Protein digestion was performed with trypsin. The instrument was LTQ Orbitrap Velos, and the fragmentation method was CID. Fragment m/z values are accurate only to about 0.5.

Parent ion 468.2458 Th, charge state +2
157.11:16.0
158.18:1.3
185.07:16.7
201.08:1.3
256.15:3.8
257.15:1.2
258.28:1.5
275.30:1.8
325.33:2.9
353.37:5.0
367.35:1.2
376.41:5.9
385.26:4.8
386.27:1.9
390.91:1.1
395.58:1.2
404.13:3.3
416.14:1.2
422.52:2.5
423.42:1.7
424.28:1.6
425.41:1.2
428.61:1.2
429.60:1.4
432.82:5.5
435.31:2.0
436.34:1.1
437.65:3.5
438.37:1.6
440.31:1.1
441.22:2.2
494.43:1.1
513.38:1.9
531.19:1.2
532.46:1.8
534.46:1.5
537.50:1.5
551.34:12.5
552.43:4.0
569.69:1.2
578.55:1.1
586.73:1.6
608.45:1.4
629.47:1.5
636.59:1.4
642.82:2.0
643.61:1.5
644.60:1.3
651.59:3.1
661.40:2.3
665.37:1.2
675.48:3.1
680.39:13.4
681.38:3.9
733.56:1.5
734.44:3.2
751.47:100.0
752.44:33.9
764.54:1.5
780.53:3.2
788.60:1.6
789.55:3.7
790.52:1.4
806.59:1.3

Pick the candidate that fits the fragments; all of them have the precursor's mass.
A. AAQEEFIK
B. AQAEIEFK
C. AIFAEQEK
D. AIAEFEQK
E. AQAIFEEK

D (AIAEFEQK). b and y ions that find a matching peak: 3 for A, 5 for B, 7 for C, 13 for D and 5 for E.

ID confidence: 0.99
Ion assignments:
404.13 → y_3
551.34 → y_4
680.39 → y_5
751.47 → y_6
376.41 → y_6^2
432.82 → y_7^2
185.07 → b_2
256.15 → b_3
385.26 → b_4
661.40 → b_6
789.55 → b_7
734.44 → y_6-17
157.11 → a_2
552.43 → y_4 iso1
681.38 → y_5 iso1
752.44 → y_6 iso1
790.52 → b_7 iso1